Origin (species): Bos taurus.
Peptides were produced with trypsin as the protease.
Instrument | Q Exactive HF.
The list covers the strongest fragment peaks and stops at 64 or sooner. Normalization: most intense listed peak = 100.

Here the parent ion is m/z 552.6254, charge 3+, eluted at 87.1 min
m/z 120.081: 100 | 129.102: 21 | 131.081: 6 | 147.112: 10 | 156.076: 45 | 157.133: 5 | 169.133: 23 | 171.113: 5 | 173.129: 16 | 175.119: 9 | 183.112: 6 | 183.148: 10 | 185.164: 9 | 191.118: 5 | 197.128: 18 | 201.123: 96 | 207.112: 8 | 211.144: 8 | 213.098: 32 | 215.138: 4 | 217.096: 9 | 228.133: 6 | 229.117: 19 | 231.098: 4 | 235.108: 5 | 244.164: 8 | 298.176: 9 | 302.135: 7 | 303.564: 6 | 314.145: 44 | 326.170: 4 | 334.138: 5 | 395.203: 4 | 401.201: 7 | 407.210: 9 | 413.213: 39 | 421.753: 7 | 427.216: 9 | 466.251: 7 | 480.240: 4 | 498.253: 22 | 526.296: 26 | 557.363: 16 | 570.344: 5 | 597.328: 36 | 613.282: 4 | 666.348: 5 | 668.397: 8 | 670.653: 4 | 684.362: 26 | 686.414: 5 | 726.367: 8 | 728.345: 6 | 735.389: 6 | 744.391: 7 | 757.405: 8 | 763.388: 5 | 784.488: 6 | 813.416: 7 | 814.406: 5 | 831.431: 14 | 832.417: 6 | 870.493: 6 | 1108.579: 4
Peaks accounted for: y1 at 156.076, y2 at 213.098, y3 at 314.145, y4 at 413.213, y4²⁺ at 207.112, y6 at 597.328, y7 at 684.362, y8 at 831.431, b2 at 229.117, b3 at 326.170, b7 at 726.367, y4-H2O at 395.203, y7-H2O at 666.348, y8-H2O at 813.416, y8-H2O²⁺ at 407.210, a2 at 201.123, a3 at 298.176, int PV-CO at 169.133, int AV at 171.113, int LP-CO at 183.148, int PV at 197.128, int LP at 211.144, int FS-H2O at 217.096, int TE at 231.098, int FS at 235.108, int TEA at 302.135, int VTEA at 401.201, int PVTE at 427.216, int PVTEA at 498.253, F immonium at 120.081
First choice: DLPVTEAVFSALVTGH
Confidence: 99%
Modifications: none
Calculated mass: 1654.8566 Da
Cleavages seen: 10 of 15
From protein: Leucine-rich PPR motif-containing protein, mitochondrial (LRPPRC, A0AAA9SR44)
Termini: one end was not made by the enzyme